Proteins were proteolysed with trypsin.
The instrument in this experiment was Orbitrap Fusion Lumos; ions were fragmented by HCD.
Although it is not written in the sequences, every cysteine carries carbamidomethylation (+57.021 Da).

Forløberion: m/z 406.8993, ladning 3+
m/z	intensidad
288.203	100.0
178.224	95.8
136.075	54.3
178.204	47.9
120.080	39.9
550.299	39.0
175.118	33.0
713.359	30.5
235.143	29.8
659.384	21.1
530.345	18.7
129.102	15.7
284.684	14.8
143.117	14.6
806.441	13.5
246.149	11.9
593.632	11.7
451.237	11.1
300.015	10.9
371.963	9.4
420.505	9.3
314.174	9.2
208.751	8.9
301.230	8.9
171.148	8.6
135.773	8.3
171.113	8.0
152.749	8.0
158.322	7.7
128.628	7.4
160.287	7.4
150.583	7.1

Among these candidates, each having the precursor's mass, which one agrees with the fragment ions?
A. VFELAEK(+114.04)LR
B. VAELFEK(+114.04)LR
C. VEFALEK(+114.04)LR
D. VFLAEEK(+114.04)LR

Choose B, VAELFEK(+114.04)LR. Match counts for b and y ions: 4 for A, 6 for B, 4 for C and 4 for D.

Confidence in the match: 99%
Assigned peaks:
- 120.080: immonium F
- 143.117: a2
- 171.113: b2
- 175.118: y1
- 288.203: y2
- 314.174: internal-AEL
- 530.345: y3
- 659.384: y4
- 806.441: y5